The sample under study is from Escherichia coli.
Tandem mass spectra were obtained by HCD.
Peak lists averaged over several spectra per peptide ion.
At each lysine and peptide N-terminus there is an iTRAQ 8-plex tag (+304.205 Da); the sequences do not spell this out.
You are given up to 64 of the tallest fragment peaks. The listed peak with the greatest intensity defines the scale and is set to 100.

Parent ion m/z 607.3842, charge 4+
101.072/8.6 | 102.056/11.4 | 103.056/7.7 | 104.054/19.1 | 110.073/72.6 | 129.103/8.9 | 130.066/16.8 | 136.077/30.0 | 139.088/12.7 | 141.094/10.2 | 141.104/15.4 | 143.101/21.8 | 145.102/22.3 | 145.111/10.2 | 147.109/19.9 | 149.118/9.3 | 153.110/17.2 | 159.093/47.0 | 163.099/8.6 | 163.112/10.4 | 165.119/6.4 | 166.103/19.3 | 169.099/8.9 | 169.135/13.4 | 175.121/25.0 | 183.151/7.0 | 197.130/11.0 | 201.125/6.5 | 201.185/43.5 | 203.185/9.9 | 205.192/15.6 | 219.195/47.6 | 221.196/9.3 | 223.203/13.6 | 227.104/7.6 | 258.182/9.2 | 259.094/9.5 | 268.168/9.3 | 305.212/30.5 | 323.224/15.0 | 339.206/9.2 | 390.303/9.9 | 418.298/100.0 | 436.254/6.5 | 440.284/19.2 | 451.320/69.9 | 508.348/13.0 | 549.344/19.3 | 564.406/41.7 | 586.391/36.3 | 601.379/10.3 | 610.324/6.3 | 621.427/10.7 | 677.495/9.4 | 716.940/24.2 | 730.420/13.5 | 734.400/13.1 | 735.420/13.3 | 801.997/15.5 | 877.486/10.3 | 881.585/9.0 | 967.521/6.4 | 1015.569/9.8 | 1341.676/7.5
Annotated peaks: y_1 451.32, y_2 564.41, y_3 677.50, y_5 881.59, b_1 418.30, b_3 586.39, b_8++ 716.94, b_10++ 802.00, a_1 390.30, int. ADKD 734.40, intact tag 305.21
Peptide: LPAIADKDIGFILK
Probability: 99%
Not ruled out: n/a
Modified residues: only the fixed ones | Formula: C93[13C]21H192N25[15N]3O28 | Cleavages seen: 8 of 13 | Protein: PEP-dependent dihydroxyacetone kinase, ADP-binding subunit DhaL (dhaL, P76014) | Protein's organism: Escherichia coli